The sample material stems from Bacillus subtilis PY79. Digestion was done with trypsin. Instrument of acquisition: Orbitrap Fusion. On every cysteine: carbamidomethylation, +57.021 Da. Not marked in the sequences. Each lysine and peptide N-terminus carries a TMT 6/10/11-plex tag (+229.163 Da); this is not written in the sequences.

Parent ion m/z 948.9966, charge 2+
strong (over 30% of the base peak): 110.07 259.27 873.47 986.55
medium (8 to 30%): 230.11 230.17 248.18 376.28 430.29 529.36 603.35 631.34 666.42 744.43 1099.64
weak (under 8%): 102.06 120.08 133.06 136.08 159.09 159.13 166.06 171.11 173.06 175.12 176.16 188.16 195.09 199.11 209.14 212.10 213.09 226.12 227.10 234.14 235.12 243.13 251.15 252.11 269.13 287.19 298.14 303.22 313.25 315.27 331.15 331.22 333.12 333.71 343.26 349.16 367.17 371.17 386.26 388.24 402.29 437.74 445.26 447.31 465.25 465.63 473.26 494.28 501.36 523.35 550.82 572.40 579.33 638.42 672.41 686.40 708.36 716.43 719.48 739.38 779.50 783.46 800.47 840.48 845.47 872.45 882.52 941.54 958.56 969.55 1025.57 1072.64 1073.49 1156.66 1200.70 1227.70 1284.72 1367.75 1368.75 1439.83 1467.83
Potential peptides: {"GTGWIEILGAGM(ox)VHPN": "99%"}
Formula: C82[13C]4H134N21[15N]O24S | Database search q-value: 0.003 | From protein: Phenylalanine--tRNA ligase alpha subunit (pheS, P17921) | Residues: 278-293 | Protein's organism: Bacillus subtilis | Observed mass: 1895.979 Da
Assignments: b6 873.47, imm. H 110.07, b7 986.55, intact tag 230.17, b4 631.34, b5 744.43, b8 1099.64, y2 230.11, a4 603.35, b9 1156.66, b11 1284.72, b12-CH4SO M+1 1368.75, b3 445.26, int HP 235.12, b12-CH4SO 1367.75, a6 845.47, a7 958.56, y3-H2O 349.16, b10 1227.70, a5 716.43, y2-NH3 213.09, imm. W 159.09, y3 367.17, b1 287.19, b2 388.24, y1 133.06, imm. E 102.06, int IE 243.13, y2-H2O 212.10, int GAGM(ox) 333.12, int LG 171.11